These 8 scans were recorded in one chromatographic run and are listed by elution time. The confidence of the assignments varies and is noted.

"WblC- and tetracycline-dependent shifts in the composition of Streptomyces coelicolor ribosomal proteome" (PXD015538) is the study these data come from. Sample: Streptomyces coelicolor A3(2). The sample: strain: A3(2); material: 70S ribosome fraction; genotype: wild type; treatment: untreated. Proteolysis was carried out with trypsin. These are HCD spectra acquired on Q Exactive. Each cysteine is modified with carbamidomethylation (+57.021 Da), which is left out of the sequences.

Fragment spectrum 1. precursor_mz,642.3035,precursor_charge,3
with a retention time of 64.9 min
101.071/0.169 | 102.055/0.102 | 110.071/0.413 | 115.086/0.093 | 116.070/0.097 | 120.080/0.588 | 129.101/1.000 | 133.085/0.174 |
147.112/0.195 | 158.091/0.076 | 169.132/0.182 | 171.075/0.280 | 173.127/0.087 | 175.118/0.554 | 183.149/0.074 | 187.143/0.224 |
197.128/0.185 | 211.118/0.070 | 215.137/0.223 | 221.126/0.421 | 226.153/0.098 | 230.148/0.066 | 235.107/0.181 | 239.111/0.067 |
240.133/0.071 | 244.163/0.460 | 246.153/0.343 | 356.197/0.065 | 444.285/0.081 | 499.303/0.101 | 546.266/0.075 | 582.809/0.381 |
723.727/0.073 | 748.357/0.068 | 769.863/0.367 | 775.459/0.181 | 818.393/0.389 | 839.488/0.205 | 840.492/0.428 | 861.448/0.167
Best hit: TSTPGSDDFRIIMEEAR [highly likely]
Modifications: none | Calculated mass: 1923.8996 Da | Share of listed intensity explained: 37% | From protein: Membrane protein (SCO4957, Q9EWF8) | Taxon: Streptomyces coelicolor
Marked peaks:
101.071/0.169 [none] | 102.055/0.102 [E immonium] | 110.071/0.413 [none] | 115.086/0.093 [none] | 116.070/0.097 [none] | 120.080/0.588 [F immonium] | 129.101/1.000 [none] | 133.085/0.174 [none] |
147.112/0.195 [none] | 158.091/0.076 [y1-17] | 169.132/0.182 [none] | 171.075/0.280 [b2-18] | 173.127/0.087 [none] | 175.118/0.554 [y1] | 183.149/0.074 [none] | 187.143/0.224 [none] |
197.128/0.185 [none] | 211.118/0.070 [none] | 215.137/0.223 [none] | 221.126/0.421 [none] | 226.153/0.098 [none] | 230.148/0.066 [none] | 235.107/0.181 [none] | 239.111/0.067 [none] |
240.133/0.071 [none] | 244.163/0.460 [none] | 246.153/0.343 [y2] | 356.197/0.065 [none] | 444.285/0.081 [none] | 499.303/0.101 [none] | 546.266/0.075 [none] | 582.809/0.381 [y9^2+] |
723.727/0.073 [none] | 748.357/0.068 [y6] | 769.863/0.367 [y13^2+] | 775.459/0.181 [none] | 818.393/0.389 [y14^2+] | 839.488/0.205 [none] | 840.492/0.428 [none] | 861.448/0.167 [y7]

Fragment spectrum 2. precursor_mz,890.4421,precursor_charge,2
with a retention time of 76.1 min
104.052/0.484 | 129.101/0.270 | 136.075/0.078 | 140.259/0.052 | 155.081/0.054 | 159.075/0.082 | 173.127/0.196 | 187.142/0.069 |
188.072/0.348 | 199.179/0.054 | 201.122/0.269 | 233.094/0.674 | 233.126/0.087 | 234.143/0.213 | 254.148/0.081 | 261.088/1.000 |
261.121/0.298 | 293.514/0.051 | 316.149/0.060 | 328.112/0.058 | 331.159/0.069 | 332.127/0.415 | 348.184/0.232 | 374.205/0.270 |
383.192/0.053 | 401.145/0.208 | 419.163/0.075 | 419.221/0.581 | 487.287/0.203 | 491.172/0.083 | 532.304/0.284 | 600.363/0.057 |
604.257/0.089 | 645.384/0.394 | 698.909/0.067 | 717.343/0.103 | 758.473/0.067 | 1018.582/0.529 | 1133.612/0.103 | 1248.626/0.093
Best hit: MEASLDDPYILIANSK [almost certain]
Modifications: none | Calculated mass: 1778.8761 Da | Share of listed intensity explained: 86% | From protein: Chaperonin GroEL 2 (groEL2, Q9KXU5) | Taxon: Streptomyces coelicolor
Marked peaks:
104.052/0.484 [M immonium] | 129.101/0.270 [y1-18] | 136.075/0.078 [Y immonium] | 140.259/0.052 [none] | 155.081/0.054 [none] | 159.075/0.082 [AS internal] | 173.127/0.196 [SL-28 internal] | 187.142/0.069 [none] |
188.072/0.348 [none] | 199.179/0.054 [none] | 201.122/0.269 [SL internal] | 233.094/0.674 [a2] | 233.126/0.087 [PY-28 internal] | 234.143/0.213 [y2] | 254.148/0.081 [none] | 261.088/1.000 [b2] |
261.121/0.298 [PY internal] | 293.514/0.051 [none] | 316.149/0.060 [SLD internal] | 328.112/0.058 [DDP internal] | 331.159/0.069 [y3-17] | 332.127/0.415 [b3] | 348.184/0.232 [y3] | 374.205/0.270 [PYI internal] |
383.192/0.053 [none] | 401.145/0.208 [b4-18] | 419.163/0.075 [none] | 419.221/0.581 [y4] | 487.287/0.203 [PYIL internal] | 491.172/0.083 [DDPY internal] | 532.304/0.284 [y5] | 600.363/0.057 [none] |
604.257/0.089 [none] | 645.384/0.394 [y6] | 698.909/0.067 [none] | 717.343/0.103 [none] | 758.473/0.067 [y7] | 1018.582/0.529 [y9] | 1133.612/0.103 [y10] | 1248.626/0.093 [y11]

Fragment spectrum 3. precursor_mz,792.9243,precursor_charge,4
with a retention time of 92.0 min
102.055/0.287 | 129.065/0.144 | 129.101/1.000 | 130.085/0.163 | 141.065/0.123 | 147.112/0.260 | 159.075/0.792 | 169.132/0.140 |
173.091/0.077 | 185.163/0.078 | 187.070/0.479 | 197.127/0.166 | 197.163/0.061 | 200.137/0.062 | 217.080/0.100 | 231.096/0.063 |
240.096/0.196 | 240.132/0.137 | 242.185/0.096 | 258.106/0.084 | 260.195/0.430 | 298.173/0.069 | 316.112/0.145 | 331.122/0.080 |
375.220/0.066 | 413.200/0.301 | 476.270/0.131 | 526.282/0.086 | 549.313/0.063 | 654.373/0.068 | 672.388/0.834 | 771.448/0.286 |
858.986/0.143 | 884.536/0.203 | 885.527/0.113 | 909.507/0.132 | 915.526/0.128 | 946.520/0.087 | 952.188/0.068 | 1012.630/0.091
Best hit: DAEQSENLKLKEELVTEAEKLVPVTDLK [highly likely]
Modifications: none | Calculated mass: 3167.6813 Da | Share of listed intensity explained: 82% | From protein: DUF349 domain-containing protein (SCO1511, Q8CK26) | Taxon: Streptomyces coelicolor
Marked peaks:
102.055/0.287 [E immonium] | 129.065/0.144 [none] | 129.101/1.000 [y1-18] | 130.085/0.163 [y1-17] | 141.065/0.123 [none] | 147.112/0.260 [y1] | 159.075/0.792 [a2] | 169.132/0.140 [VP-28 internal] |
173.091/0.077 [none] | 185.163/0.078 [none] | 187.070/0.479 [b2] | 197.127/0.166 [VP internal] | 197.163/0.061 [none] | 200.137/0.062 [none] | 217.080/0.100 [SE internal] | 231.096/0.063 [TE internal] |
240.096/0.196 [EQ-18 internal] | 240.132/0.137 [none] | 242.185/0.096 [y2-18] | 258.106/0.084 [EQ internal] | 260.195/0.430 [y2] | 298.173/0.069 [PVT internal] | 316.112/0.145 [b3] | 331.122/0.080 [SEN internal] |
375.220/0.066 [y3] | 413.200/0.301 [PVTD internal] | 476.270/0.131 [y4] | 526.282/0.086 [PVTDL internal] | 549.313/0.063 [none] | 654.373/0.068 [y6-18] | 672.388/0.834 [y6] | 771.448/0.286 [y7] |
858.986/0.143 [none] | 884.536/0.203 [y8] | 885.527/0.113 [none] | 909.507/0.132 [none] | 915.526/0.128 [none] | 946.520/0.087 [none] | 952.188/0.068 [none] | 1012.630/0.091 [y9]

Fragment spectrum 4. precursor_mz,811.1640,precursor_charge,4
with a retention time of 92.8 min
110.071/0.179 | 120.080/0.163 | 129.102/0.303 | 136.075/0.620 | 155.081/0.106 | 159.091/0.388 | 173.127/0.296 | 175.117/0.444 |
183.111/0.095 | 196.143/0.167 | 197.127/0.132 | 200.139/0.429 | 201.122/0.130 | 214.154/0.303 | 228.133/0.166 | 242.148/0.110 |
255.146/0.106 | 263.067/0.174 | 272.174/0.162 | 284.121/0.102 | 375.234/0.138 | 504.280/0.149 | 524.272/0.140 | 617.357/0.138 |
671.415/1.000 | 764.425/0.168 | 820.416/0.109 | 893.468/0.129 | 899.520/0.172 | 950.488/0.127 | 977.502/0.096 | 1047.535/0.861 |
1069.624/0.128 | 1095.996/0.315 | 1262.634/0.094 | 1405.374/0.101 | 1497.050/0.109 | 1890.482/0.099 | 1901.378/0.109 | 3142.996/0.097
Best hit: NLTVGHGLNAATGEYVDM(+15.99)IAEGIIDPAKVTR [about even]
Marked peaks:
110.071/0.179 [H immonium] | 120.080/0.163 [none] | 129.102/0.303 [none] | 136.075/0.620 [Y immonium] | 155.081/0.106 [none] | 159.091/0.388 [none] | 173.127/0.296 [none] | 175.117/0.444 [y1] |
183.111/0.095 [none] | 196.143/0.167 [none] | 197.127/0.132 [none] | 200.139/0.429 [a2] | 201.122/0.130 [none] | 214.154/0.303 [none] | 228.133/0.166 [b2] | 242.148/0.110 [none] |
255.146/0.106 [none] | 263.067/0.174 [none] | 272.174/0.162 [none] | 284.121/0.102 [DPA internal] | 375.234/0.138 [y3] | 504.280/0.149 [none] | 524.272/0.140 [none] | 617.357/0.138 [none] |
671.415/1.000 [y6] | 764.425/0.168 [none] | 820.416/0.109 [none] | 893.468/0.129 [none] | 899.520/0.172 [y8] | 950.488/0.127 [none] | 977.502/0.096 [b10] | 1047.535/0.861 [none] |
1069.624/0.128 [y10] | 1095.996/0.315 [none] | 1262.634/0.094 [none] | 1405.374/0.101 [none] | 1497.050/0.109 [none] | 1890.482/0.099 [none] | 1901.378/0.109 [none] | 3142.996/0.097 [none]

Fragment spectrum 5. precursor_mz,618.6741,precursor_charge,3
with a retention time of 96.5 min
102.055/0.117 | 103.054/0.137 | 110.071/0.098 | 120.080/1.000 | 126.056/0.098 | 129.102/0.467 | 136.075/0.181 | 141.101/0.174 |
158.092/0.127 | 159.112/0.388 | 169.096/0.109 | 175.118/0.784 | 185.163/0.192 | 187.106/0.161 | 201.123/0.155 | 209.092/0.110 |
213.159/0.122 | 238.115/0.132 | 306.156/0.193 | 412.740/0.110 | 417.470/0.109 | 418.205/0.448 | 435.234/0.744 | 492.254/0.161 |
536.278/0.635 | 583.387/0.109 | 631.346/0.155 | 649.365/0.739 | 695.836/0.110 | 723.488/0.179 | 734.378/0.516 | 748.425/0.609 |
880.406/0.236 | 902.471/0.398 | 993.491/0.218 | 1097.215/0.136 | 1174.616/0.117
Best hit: IKDFFGGDLLVLTPYR [highly likely]
Modifications: none | Calculated mass: 1853.0087 Da | Share of listed intensity explained: 59% | From protein: Alanine racemase N-terminal domain-containing protein (SCO3903, Q9X8T9) | Taxon: Streptomyces coelicolor
Marked peaks:
102.055/0.117 [none] | 103.054/0.137 [none] | 110.071/0.098 [none] | 120.080/1.000 [F immonium] | 126.056/0.098 [none] | 129.102/0.467 [none] | 136.075/0.181 [Y immonium] | 141.101/0.174 [none] |
158.092/0.127 [y1-17] | 159.112/0.388 [none] | 169.096/0.109 [none] | 175.118/0.784 [y1] | 185.163/0.192 [LV-28 internal] | 187.106/0.161 [none] | 201.123/0.155 [none] | 209.092/0.110 [none] |
213.159/0.122 [LV internal] | 238.115/0.132 [none] | 306.156/0.193 [none] | 412.740/0.110 [none] | 417.470/0.109 [none] | 418.205/0.448 [y3-17] | 435.234/0.744 [y3] | 492.254/0.161 [none] |
536.278/0.635 [y4] | 583.387/0.109 [none] | 631.346/0.155 [y5-18] | 649.365/0.739 [y5] | 695.836/0.110 [none] | 723.488/0.179 [none] | 734.378/0.516 [none] | 748.425/0.609 [y6] |
880.406/0.236 [b8] | 902.471/0.398 [none] | 993.491/0.218 [b9] | 1097.215/0.136 [none] | 1174.616/0.117 [none]

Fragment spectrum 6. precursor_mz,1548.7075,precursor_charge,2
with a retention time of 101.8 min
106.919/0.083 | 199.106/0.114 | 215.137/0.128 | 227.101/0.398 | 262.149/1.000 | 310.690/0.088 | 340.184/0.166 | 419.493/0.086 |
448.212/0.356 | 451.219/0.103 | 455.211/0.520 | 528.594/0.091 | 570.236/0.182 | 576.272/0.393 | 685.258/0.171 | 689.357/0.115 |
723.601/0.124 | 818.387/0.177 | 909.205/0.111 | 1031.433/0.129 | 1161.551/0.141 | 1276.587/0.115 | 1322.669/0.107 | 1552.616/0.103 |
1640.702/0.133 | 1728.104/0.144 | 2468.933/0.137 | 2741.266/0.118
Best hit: ELPELDDDFAQLASEFDTLEELQADSR [highly likely]
Modifications: none | Calculated mass: 3095.4095 Da | Share of listed intensity explained: 74% | From protein: Trigger factor (tig, Q9F314) | Taxon: Streptomyces coelicolor
Marked peaks:
106.919/0.083 [none] | 199.106/0.114 [PE-28 internal] | 215.137/0.128 [a2] | 227.101/0.398 [PE internal] | 262.149/1.000 [y2] | 310.690/0.088 [none] | 340.184/0.166 [b3] | 419.493/0.086 [none] |
448.212/0.356 [y4] | 451.219/0.103 [b4-18] | 455.211/0.520 [PELD internal] | 528.594/0.091 [none] | 570.236/0.182 [PELDD internal] | 576.272/0.393 [y5] | 685.258/0.171 [PELDDD internal] | 689.357/0.115 [y6] |
723.601/0.124 [none] | 818.387/0.177 [y7] | 909.205/0.111 [none] | 1031.433/0.129 [none] | 1161.551/0.141 [y10] | 1276.587/0.115 [y11] | 1322.669/0.107 [none] | 1552.616/0.103 [none] |
1640.702/0.133 [none] | 1728.104/0.144 [none] | 2468.933/0.137 [none] | 2741.266/0.118 [none]

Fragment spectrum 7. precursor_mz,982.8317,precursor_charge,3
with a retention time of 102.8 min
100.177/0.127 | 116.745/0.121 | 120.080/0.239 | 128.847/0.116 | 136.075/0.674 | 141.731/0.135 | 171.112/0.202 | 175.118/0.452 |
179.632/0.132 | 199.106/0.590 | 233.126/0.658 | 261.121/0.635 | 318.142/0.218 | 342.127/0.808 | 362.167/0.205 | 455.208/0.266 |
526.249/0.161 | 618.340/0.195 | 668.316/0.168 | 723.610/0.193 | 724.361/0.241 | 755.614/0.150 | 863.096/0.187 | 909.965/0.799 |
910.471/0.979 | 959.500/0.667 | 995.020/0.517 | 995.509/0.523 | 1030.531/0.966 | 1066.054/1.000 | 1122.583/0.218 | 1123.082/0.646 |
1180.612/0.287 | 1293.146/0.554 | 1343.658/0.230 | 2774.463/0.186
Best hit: YPTPEDLAAAVPEEVEEILRPTGFFR [highly likely]
Modifications: none | Calculated mass: 2945.4811 Da | Share of listed intensity explained: 78% | From protein: Endonuclease III (nth, Q9XA44) | Taxon: Streptomyces coelicolor
Marked peaks:
100.177/0.127 [none] | 116.745/0.121 [none] | 120.080/0.239 [F immonium] | 128.847/0.116 [none] | 136.075/0.674 [Y immonium] | 141.731/0.135 [none] | 171.112/0.202 [AV internal] | 175.118/0.452 [y1] |
179.632/0.132 [none] | 199.106/0.590 [PT internal] | 233.126/0.658 [a2] | 261.121/0.635 [b2] | 318.142/0.218 [none] | 342.127/0.808 [PED internal] | 362.167/0.205 [b3] | 455.208/0.266 [PEDL internal] |
526.249/0.161 [PEDLA internal] | 618.340/0.195 [y10^2+] | 668.316/0.168 [none] | 723.610/0.193 [none] | 724.361/0.241 [y6] | 755.614/0.150 [none] | 863.096/0.187 [none] | 909.965/0.799 [y15^2+] |
910.471/0.979 [y15^2+ 13C] | 959.500/0.667 [y16^2+] | 995.020/0.517 [y17^2+] | 995.509/0.523 [none] | 1030.531/0.966 [y18^2+] | 1066.054/1.000 [y19^2+] | 1122.583/0.218 [y20^2+] | 1123.082/0.646 [none] |
1180.612/0.287 [none] | 1293.146/0.554 [y23^2+] | 1343.658/0.230 [y24^2+] | 2774.463/0.186 [none]

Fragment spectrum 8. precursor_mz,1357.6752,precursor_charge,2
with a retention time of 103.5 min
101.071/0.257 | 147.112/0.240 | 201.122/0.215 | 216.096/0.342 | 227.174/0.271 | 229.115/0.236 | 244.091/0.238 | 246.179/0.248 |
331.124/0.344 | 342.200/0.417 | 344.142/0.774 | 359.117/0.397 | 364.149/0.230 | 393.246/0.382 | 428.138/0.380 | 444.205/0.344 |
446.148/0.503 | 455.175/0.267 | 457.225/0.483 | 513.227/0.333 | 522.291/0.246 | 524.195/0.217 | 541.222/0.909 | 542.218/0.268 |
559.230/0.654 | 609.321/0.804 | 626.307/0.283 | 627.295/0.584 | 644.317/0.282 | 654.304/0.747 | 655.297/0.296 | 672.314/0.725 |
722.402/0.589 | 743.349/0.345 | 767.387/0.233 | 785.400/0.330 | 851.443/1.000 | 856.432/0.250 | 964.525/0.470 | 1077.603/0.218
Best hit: LSQDDLLAQFEEM(+15.99)TLIELSEFVK [almost certain]
Modifications: oxidation on M13 | Calculated mass: 2713.3408 Da | Share of listed intensity explained: 84% | From protein: Large ribosomal subunit protein bL12 (rplL, P41102) | Taxon: Streptomyces coelicolor
Marked peaks:
101.071/0.257 [Q immonium] | 147.112/0.240 [y1] | 201.122/0.215 [b2] | 216.096/0.342 [SQ internal] | 227.174/0.271 [LL internal] | 229.115/0.236 [DL internal] | 244.091/0.238 [QD internal] | 246.179/0.248 [y2] |
331.124/0.344 [SQD internal] | 342.200/0.417 [DLL internal] | 344.142/0.774 [DDL internal] | 359.117/0.397 [QDD internal] | 364.149/0.230 [SEF internal] | 393.246/0.382 [y3] | 428.138/0.380 [none] | 444.205/0.344 [b4] |
446.148/0.503 [SQDD internal] | 455.175/0.267 [none] | 457.225/0.483 [DDLL internal] | 513.227/0.333 [none] | 522.291/0.246 [y4] | 524.195/0.217 [none] | 541.222/0.909 [b5-18] | 542.218/0.268 [none] |
559.230/0.654 [b5] | 609.321/0.804 [y5] | 626.307/0.283 [none] | 627.295/0.584 [none] | 644.317/0.282 [a6] | 654.304/0.747 [b6-18] | 655.297/0.296 [b6-17] | 672.314/0.725 [b6] |
722.402/0.589 [y6] | 743.349/0.345 [none] | 767.387/0.233 [b7-18] | 785.400/0.330 [b7] | 851.443/1.000 [y7] | 856.432/0.250 [b8] | 964.525/0.470 [y8] | 1077.603/0.218 [y9]